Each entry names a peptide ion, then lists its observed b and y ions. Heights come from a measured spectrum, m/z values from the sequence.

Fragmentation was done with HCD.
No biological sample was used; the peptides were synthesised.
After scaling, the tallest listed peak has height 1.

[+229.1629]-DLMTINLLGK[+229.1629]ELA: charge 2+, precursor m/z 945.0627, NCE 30
- 345.197  0.63 <b1>
- 458.281  0.51 <b2>
- 589.322  0.44 <b3>
- 689.440  0.13 <y4>
- 690.369  0.39 <b4>
- 746.461  0.54 <y5>
- 779.476  0.38 <b10^2+>
- 803.453  0.35 <b5>
- 843.997  1.00 <b11^2+>
- 859.545  0.25 <y6>
- 900.539  0.88 <b12^2+>
- 917.496  0.44 <b6>
- 972.629  0.15 <y7>
- 1030.580  0.21 <b7>
- 1086.672  0.44 <y8>
- 1143.665  0.31 <b8>
- 1199.756  0.17 <y9>
- 1300.804  0.27 <y10>
- 1431.844  0.13 <y11>
- 1544.928  0.11 <y12>

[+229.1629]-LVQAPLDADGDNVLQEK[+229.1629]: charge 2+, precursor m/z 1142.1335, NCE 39
- 343.254  0.80 <b1>
- 376.276  0.43 <y1>
- 442.323  0.64 <b2>
- 505.318  0.25 <y2>
- 570.381  1.00 <b3>
- 633.377  0.35 <y3>
- 641.418  0.72 <b4>
- 746.461  0.27 <y4>
- 845.529  0.08 <y5>
- 959.572  0.24 <y6>
- 966.582  0.22 <b7>
- 1131.621  0.23 <y8>
- 1152.646  0.16 <b9>
- 1317.685  0.09 <y10>
- 1324.695  0.07 <b11>
- 1642.849  0.12 <y13>

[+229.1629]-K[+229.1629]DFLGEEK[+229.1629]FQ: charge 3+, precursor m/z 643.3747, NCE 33
- 147.076  0.09 <y1>
- 294.145  0.05 <y2>
- 294.218  0.05 <b1^2+>
- 351.731  1.00 <b2^2+>
- 425.265  0.24 <b3^2+>
- 481.807  0.22 <b4^2+>
- 510.318  0.10 <b5^2+>
- 574.839  0.15 <b6^2+>
- 587.428  0.02 <b1>
- 639.361  0.11 <b7^2+>
- 651.403  0.07 <y3>
- 702.455  0.03 <b2>
- 780.445  0.07 <y4>
- 817.990  0.03 <b8^2+>
- 849.523  0.01 <b3>
- 891.524  0.03 <b9^2+>
- 909.488  0.02 <y5>
- 962.608  0.01 <b4>
- 966.509  0.11 <y6>
- 1079.593  0.04 <y7>
- 1226.662  0.09 <y8>

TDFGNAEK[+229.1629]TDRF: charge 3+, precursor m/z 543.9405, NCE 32
- 217.082  0.16 <b2>
- 322.187  0.07 <y2>
- 364.150  0.01 <b3>
- 437.214  0.01 <y3>
- 448.264  0.09 <y5^2+>
- 512.785  0.16 <y6^2+>
- 538.262  0.06 <y4>
- 548.303  0.23 <y7^2+>
- 605.325  0.23 <y8^2+>
- 633.836  0.99 <y9^2+>
- 707.370  1.00 <y10^2+>
- 764.883  0.24 <y11^2+>
- 1092.552  0.03 <b8>

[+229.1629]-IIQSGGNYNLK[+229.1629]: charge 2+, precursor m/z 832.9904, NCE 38
- 343.254  1.00 <b1>
- 376.276  0.50 <y1>
- 456.338  0.36 <b2>
- 489.360  0.22 <y2>
- 584.397  0.25 <b3>
- 603.403  0.13 <y3>
- 671.429  0.10 <b4>
- 766.466  0.09 <y4>
- 785.472  0.07 <b6>
- 899.515  0.08 <b7>
- 994.552  0.07 <y7>
- 1081.584  0.10 <y8>
- 1176.621  0.08 <b9>
- 1322.727  0.08 <y10>

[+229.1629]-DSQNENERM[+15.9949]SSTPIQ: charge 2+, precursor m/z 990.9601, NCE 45
- 147.076  0.59 <y1>
- 260.160  0.24 <y2>
- 345.197  1.00 <b1>
- 357.213  0.32 <y3>
- 432.229  0.34 <b2>
- 458.261  0.04 <y4>
- 560.288  0.41 <b3>
- 601.784  0.15 <b8^2+>
- 674.331  0.37 <b4>
- 803.373  0.37 <b5>
- 917.416  0.28 <b6>
- 1046.459  0.31 <b7>
- 1064.504  0.04 <y9>

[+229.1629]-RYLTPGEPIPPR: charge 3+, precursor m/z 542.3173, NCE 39
- 175.119  0.38 <y1>
- 185.116  0.07 <y3^2+>
- 193.639  0.08 <b1^2+>
- 272.172  0.10 <y2>
- 275.171  0.09 <b2^2+>
- 290.184  0.08 <y5^2+>
- 331.713  0.06 <b3^2+>
- 369.224  0.99 <y3>
- 382.237  0.16 <b4^2+>
- 386.271  0.06 <b1>
- 430.763  0.02 <b5^2+>
- 431.743  0.07 <y8^2+>
- 459.274  0.22 <b6^2+>
- 482.309  0.12 <y4>
- 523.795  0.83 <b7^2+>
- 549.335  0.03 <b2>
- 572.322  0.63 <b8^2+>
- 579.361  1.00 <y5>
- 628.864  0.25 <b9^2+>
- 662.419  0.05 <b3>
- 677.390  0.01 <b10^2+>
- 708.404  0.04 <y6>
- 725.916  0.02 <b11^2+>
- 763.466  0.07 <b4>
- 765.425  0.17 <y7>
- 862.478  0.23 <y8>
- 917.541  0.04 <b6>
- 963.526  0.03 <y9>
- 1046.583  0.10 <b7>